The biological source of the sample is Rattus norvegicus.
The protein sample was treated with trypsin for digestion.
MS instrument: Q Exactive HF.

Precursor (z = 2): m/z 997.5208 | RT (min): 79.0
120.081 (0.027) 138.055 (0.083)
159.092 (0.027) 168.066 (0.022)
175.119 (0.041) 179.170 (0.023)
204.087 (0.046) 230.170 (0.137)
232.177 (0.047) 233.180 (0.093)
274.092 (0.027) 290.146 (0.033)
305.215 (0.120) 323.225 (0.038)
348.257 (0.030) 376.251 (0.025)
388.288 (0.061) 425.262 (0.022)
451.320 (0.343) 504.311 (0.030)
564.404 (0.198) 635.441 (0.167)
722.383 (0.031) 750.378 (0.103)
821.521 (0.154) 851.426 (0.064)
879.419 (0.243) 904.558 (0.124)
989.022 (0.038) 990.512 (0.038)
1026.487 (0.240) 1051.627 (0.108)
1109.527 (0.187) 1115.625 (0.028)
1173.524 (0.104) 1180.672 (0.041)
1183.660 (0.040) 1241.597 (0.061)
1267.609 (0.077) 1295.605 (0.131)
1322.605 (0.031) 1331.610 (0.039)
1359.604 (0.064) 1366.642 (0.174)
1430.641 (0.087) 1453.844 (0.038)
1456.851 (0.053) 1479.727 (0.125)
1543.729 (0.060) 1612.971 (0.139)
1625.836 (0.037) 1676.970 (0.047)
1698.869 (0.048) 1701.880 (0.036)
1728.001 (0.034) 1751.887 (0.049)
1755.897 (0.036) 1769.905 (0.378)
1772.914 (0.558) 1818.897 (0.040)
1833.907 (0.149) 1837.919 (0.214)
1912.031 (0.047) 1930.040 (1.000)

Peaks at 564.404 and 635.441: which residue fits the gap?
That is a gap of 71.037, so it matches alanine (A) (residue mass 71.037).

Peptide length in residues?
The peptide has 10 residues.

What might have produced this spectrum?
[+42.0106]-C[+57.0215]DK[+304.2071]EFM[+15.9949]WALK[+304.2071]
Confidence: almost certain, 99%
Not ruled out: none

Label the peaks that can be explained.
mz,ion
451.32,y1
564.40,y2
635.44,y3
821.52,y4
1115.63,y6
1676.97,y8
750.38,b3
879.42,b4
1026.49,b5
1173.52,b6
1359.60,b7
1430.64,b8
1543.73,b9
904.56,y5-64
1051.63,y6-64
1180.67,y7-64
1612.97,y8-64
1728.00,y9-64
1109.53,b6-64
1295.61,b7-64
1366.64,b8-64
1479.73,b9-64
722.38,a3
851.43,a4
1331.61,a7
120.08,imm. F
159.09,imm. W
305.22,intact tag

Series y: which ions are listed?
y1, y2, y3, y4, y6 and y8.

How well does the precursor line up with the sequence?
The calculated m/z is 997.5222, so the error is -1.4 ppm.

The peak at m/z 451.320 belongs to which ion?
The peak at m/z 451.320 belongs to y1, i.e. the last residue (K), charge 1+.